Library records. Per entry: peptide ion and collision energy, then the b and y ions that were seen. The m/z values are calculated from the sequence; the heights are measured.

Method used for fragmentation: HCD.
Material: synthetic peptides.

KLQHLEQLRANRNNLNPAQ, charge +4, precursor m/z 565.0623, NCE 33
147.08 / 509 "y(1)+"; 218.11 / 27 "y(2)+"; 242.19 / 23 "b(2)+"; 254.16 / 7 "b(4)++"; 315.17 / 40 "y(3)+"
370.24 / 24 "b(3)+"; 507.30 / 24 "b(4)+"; 546.62 / 8 "y(14)+++"; 572.65 / 26 "b(14)+++"; 610.35 / 83 "b(15)+++"
648.36 / 999 "b(16)+++"; 656.34 / 12 "y(6)+"; 680.71 / 139 "b(17)+++"; 704.39 / 217 "b(18)+++"; 710.38 / 45 "y(18)+++"
770.38 / 20 "y(7)+"; 819.43 / 9 "y(14)++"; 858.47 / 17 "b(14)++"; 972.04 / 33 "b(16)++"

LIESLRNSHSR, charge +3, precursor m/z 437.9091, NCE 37
175.12 / 382 "y(1)+"; 227.18 / 53 "b(2)+"; 262.15 / 121 "y(2)+"; 378.70 / 23 "y(6)++"; 399.21 / 84 "y(3)+"
435.24 / 25 "y(7)++"; 478.75 / 338 "y(8)++"; 486.24 / 107 "y(4)+"; 543.28 / 999 "y(9)++"; 599.82 / 548 "y(10)++"

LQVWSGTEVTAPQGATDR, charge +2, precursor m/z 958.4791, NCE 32
175.12 / 172 "y(1)+"; 242.15 / 999 "b(2)+"; 290.15 / 20 "y(2)+"; 341.22 / 354 "b(3)+"; 391.19 / 53 "y(3)+"
462.23 / 22 "y(4)+"; 519.25 / 90 "y(5)+"; 527.30 / 85 "b(4)+"; 614.33 / 62 "b(5)+"; 647.31 / 28 "y(6)+"
671.35 / 12 "b(6)+"; 744.36 / 790 "y(7)+"; 772.40 / 16 "b(7)+"; 788.37 / 11 "y(15)++"; 815.40 / 300 "y(8)+"
901.44 / 24 "b(8)+"; 916.45 / 579 "y(9)+"; 1000.51 / 12 "b(9)+"; 1015.52 / 321 "y(10)+"; 1144.56 / 218 "y(11)+"
1245.61 / 167 "y(12)+"; 1302.63 / 442 "y(13)+"; 1389.66 / 654 "y(14)+"; 1575.74 / 362 "y(15)+"; 1674.81 / 150 "y(16)+"

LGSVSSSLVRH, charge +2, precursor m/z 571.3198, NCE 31
156.08 / 194 "y(1)+"; 171.11 / 129 "b(2)+"; 258.14 / 285 "b(3)+"; 306.18 / 7 "y(5)++"; 312.18 / 106 "y(2)+"
349.70 / 10 "y(6)++"; 357.21 / 40 "b(4)+"; 393.22 / 84 "y(7)++"; 411.25 / 92 "y(3)+"; 442.75 / 90 "y(8)++"
444.25 / 21 "b(5)+"; 486.27 / 171 "y(9)++"; 493.79 / 15 "b(10)++"; 514.78 / 207 "y(10)++"; 524.33 / 71 "y(4)+"
531.28 / 5 "b(6)+"; 611.36 / 178 "y(5)+"; 618.31 / 6 "b(7)+"; 698.39 / 322 "y(6)+"; 731.39 / 8 "b(8)+"
785.43 / 999 "y(7)+"; 884.49 / 102 "y(8)+"; 971.53 / 60 "y(9)+"; 986.56 / 92 "b(10)+"; 1028.55 / 107 "y(10)+"

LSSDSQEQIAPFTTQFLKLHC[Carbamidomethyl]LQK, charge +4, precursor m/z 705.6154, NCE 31
147.11 / 43 "y(1)+"; 201.12 / 134 "b(2)+"; 229.12 / 15 "y(5)+++"; 275.17 / 55 "y(2)+"; 388.26 / 34 "y(3)+"
403.18 / 54 "b(4)+"; 490.21 / 21 "b(5)+"; 506.28 / 17 "y(12)+++"; 548.29 / 97 "y(4)+"; 587.66 / 337 "y(14)+++"
593.84 / 19 "y(9)++"; 611.33 / 54 "y(15)+++"; 618.27 / 83 "b(6)+"; 657.87 / 12 "y(10)++"; 685.35 / 86 "y(5)+"
708.40 / 58 "y(11)++"; 747.32 / 75 "b(7)+"; 758.92 / 184 "y(12)++"; 798.43 / 128 "y(6)+"; 832.45 / 129 "y(13)++"
875.37 / 329 "b(8)+"; 880.98 / 999 "y(14)++"; 916.50 / 281 "y(15)++"; 926.52 / 46 "y(7)+"; 973.04 / 66 "y(16)++"
988.46 / 70 "b(9)+"; 1037.07 / 16 "y(17)++"; 1039.61 / 34 "y(8)+"; 1059.50 / 14 "b(10)+"; 1101.59 / 15 "y(18)++"
1186.68 / 36 "y(9)+"; 1314.74 / 15 "y(10)+"; 1415.78 / 13 "y(11)+"

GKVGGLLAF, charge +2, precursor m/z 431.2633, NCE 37
166.09 / 999 "y(1)+"; 186.12 / 141 "b(2)+"; 237.12 / 200 "y(2)+"; 285.19 / 60 "b(3)+"; 342.21 / 29 "b(4)+"
399.24 / 41 "b(5)+"; 512.32 / 244 "b(6)+"; 625.40 / 99 "b(7)+"; 696.44 / 22 "b(8)+"

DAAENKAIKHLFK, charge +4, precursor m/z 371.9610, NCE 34
147.11 / 999 "y(1)+"; 187.07 / 431 "b(2)+"; 204.14 / 37 "y(3)++"; 258.11 / 36 "b(3)+"; 272.67 / 450 "y(4)++"
286.18 / 31 "y(7)+++"; 294.18 / 669 "y(2)+"; 336.71 / 83 "y(5)++"; 366.90 / 90 "y(9)+++"; 393.26 / 56 "y(6)++"
407.21 / 24 "b(8)++"; 407.27 / 350 "y(3)+"; 409.91 / 28 "y(10)+++"; 428.77 / 168 "y(7)++"; 433.59 / 329 "y(11)+++"
492.82 / 127 "y(8)++"; 544.32 / 356 "y(4)+"; 549.84 / 184 "y(9)++"; 614.36 / 147 "y(10)++"; 649.88 / 61 "y(11)++"
672.42 / 205 "y(5)+"; 785.50 / 109 "y(6)+"; 856.54 / 137 "y(7)+"; 984.64 / 12 "y(8)+"

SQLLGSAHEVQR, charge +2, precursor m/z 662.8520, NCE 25
175.12 / 83 "y(1)+"; 216.10 / 792 "b(2)+"; 303.18 / 84 "y(2)+"; 329.18 / 894 "b(3)+"; 402.25 / 103 "y(3)+"
413.71 / 14 "y(7)++"; 442.22 / 95 "y(8)++"; 442.27 / 168 "b(4)+"; 498.76 / 311 "y(9)++"; 531.29 / 136 "y(4)+"
555.31 / 579 "y(10)++"; 586.32 / 30 "b(6)+"; 619.34 / 57 "y(11)++"; 657.36 / 35 "b(7)+"; 668.35 / 293 "y(5)+"
739.38 / 180 "y(6)+"; 794.42 / 68 "b(8)+"; 826.42 / 211 "y(7)+"; 883.44 / 999 "y(8)+"; 923.46 / 63 "b(9)+"
996.52 / 431 "y(9)+"; 1022.53 / 45 "b(10)+"; 1109.61 / 239 "y(10)+"; 1150.59 / 38 "b(11)+"

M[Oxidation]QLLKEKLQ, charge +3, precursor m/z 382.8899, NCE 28
147.08 / 999 "y(1)+"; 259.15 / 26 "y(4)++"; 260.16 / 458 "y(2)+"; 276.10 / 291 "b(2)+"; 323.20 / 349 "y(5)++"
379.74 / 321 "y(6)++"; 388.26 / 500 "y(3)+"; 389.19 / 284 "b(3)+"; 436.28 / 115 "y(7)++"; 517.30 / 888 "y(4)+"
645.39 / 587 "y(5)+"; 758.48 / 112 "y(6)+"

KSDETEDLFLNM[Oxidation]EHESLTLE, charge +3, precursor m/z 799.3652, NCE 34
148.06 / 999 "y(1)+"; 216.13 / 47 "b(2)+"; 261.14 / 508 "y(2)+"; 331.16 / 83 "b(3)+"; 460.20 / 50 "b(4)+"
561.25 / 39 "b(5)+"; 690.29 / 69 "b(6)+"; 720.32 / 44 "b(12)++"; 805.32 / 256 "b(7)+"; 853.37 / 75 "b(14)++"
917.89 / 57 "b(15)++"; 918.41 / 323 "b(8)+"; 961.41 / 140 "b(16)++"; 1065.47 / 148 "b(9)+"; 1178.56 / 46 "b(10)+"

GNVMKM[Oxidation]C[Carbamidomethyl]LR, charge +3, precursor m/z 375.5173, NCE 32
172.07 / 863 "b(2)+"; 175.12 / 999 "y(1)+"; 271.14 / 65 "b(3)+"; 288.20 / 313 "y(2)+"; 362.19 / 758 "y(5)++"
402.18 / 29 "b(4)+"; 427.71 / 509 "y(6)++"; 448.23 / 788 "y(3)+"; 477.24 / 61 "y(7)++"; 595.27 / 746 "y(4)+"
723.36 / 347 "y(5)+"; 854.40 / 58 "y(6)+"

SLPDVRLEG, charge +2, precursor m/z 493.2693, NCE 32
201.12 / 106 "b(2)+"; 205.08 / 4 "y(2)+"; 318.17 / 4 "y(3)+"; 393.21 / 999 "y(7)++"; 474.27 / 45 "y(4)+"
573.34 / 666 "y(5)+"; 688.36 / 483 "y(6)+"; 785.42 / 593 "y(7)+"

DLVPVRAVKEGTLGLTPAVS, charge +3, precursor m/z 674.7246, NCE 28
106.05 / 555 "y(1)+"; 205.12 / 471 "y(2)+"; 229.12 / 584 "b(2)+"; 328.19 / 333 "b(3)+"; 373.21 / 363 "y(4)+"
474.26 / 48 "y(5)+"; 644.36 / 19 "y(7)+"; 689.91 / 69 "b(13)++"; 718.42 / 20 "b(14)++"; 774.96 / 90 "b(15)++"
799.47 / 999 "y(16)++"; 825.48 / 413 "b(16)++"; 847.99 / 226 "y(17)++"; 850.51 / 188 "b(8)+"; 897.53 / 49 "y(18)++"
909.53 / 981 "b(18)++"; 959.06 / 87 "b(19)++"

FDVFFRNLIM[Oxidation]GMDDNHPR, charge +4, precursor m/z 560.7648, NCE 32
175.12 / 181 "y(1)+"; 205.12 / 38 "y(3)++"; 262.14 / 92 "y(4)++"; 263.10 / 999 "b(2)+"; 272.17 / 794 "y(2)+"
319.65 / 113 "y(5)++"; 362.17 / 216 "b(3)+"; 377.17 / 91 "y(6)++"; 409.23 / 115 "y(3)+"; 442.69 / 105 "y(7)++"
471.20 / 285 "y(8)++"; 520.27 / 30 "b(8)++"; 523.27 / 312 "y(4)+"; 544.72 / 539 "y(9)++"; 577.94 / 277 "y(14)+++"
601.26 / 34 "y(10)++"; 626.96 / 316 "y(15)+++"; 638.30 / 299 "y(5)+"; 659.99 / 157 "y(16)+++"; 698.33 / 29 "y(17)+++"
753.33 / 671 "y(6)+"; 792.87 / 103 "y(13)++"; 866.41 / 298 "y(14)++"; 884.37 / 172 "y(7)+"; 926.45 / 133 "b(7)+"
939.94 / 255 "y(15)++"; 941.39 / 728 "y(8)+"; 1039.54 / 132 "b(8)+"; 1088.42 / 358 "y(9)+"